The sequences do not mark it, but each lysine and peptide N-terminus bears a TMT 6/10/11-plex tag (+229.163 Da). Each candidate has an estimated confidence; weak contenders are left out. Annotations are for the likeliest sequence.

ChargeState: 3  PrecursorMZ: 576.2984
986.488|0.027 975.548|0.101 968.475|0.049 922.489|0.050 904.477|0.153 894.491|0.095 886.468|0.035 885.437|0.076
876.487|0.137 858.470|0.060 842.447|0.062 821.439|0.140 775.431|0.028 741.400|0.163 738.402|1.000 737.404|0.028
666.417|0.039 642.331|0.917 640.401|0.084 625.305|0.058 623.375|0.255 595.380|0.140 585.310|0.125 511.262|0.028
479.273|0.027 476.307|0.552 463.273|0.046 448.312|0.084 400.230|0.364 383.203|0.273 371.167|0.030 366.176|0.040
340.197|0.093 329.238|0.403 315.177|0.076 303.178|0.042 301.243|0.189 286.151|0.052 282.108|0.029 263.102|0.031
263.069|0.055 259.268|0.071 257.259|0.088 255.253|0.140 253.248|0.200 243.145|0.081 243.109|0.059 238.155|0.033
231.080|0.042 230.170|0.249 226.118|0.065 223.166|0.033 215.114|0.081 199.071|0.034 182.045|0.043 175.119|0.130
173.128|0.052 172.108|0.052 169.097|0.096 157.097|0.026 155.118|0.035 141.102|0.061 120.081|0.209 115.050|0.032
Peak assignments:
m/z 175.119: y1+
m/z 303.178: y3+
m/z 400.230: y4+
m/z 585.310: y6+
m/z 642.331: y7+
m/z 741.400: y8+
m/z 842.447: y9+
m/z 329.238: b1+
m/z 476.307: b2+
m/z 623.375: b3+
m/z 738.402: b4+
m/z 885.437: b5+
m/z 986.488: b6+
m/z 215.114: y2-NH3+
m/z 286.151: y3-NH3+
m/z 383.203: y4-NH3+
m/z 511.262: y5-NH3+
m/z 625.305: y7-NH3+
m/z 821.439: b5-CH4SO+
m/z 922.489: b6-CH4SO+
m/z 968.475: b6-H2O+
m/z 301.243: a1+
m/z 448.312: a2+
m/z 595.380: a3+
m/z 115.050: int GG
m/z 141.102: int PA-CO
m/z 157.097: int VG
m/z 169.097: int PA
m/z 226.118: int QP
m/z 243.109: int GGQ
m/z 263.069: int DM(+15.99)
m/z 263.102: int FD
m/z 120.081: F immonium
m/z 230.170: whole tag
Candidate: VFFDM(+15.99)TVGGQPAGR, probability 99%
Error: +1.3 ppm
Bond coverage: 11 of 13
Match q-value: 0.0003
From protein: Peptidyl-prolyl cis-trans isomerase (KIW84_074055, A0A9D4VQB0)
Residues: 6-19
Neutral mass: 1725.873 Da

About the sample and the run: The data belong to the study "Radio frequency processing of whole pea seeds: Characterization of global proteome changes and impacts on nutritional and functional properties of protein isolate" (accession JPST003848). The sample derives from Lathyrus oleraceus subsp. oleraceus. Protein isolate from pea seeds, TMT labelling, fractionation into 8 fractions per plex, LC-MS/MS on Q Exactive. Experimental condition: material: seed protein isolate. Protease used: trypsin. The data come from Q Exactive.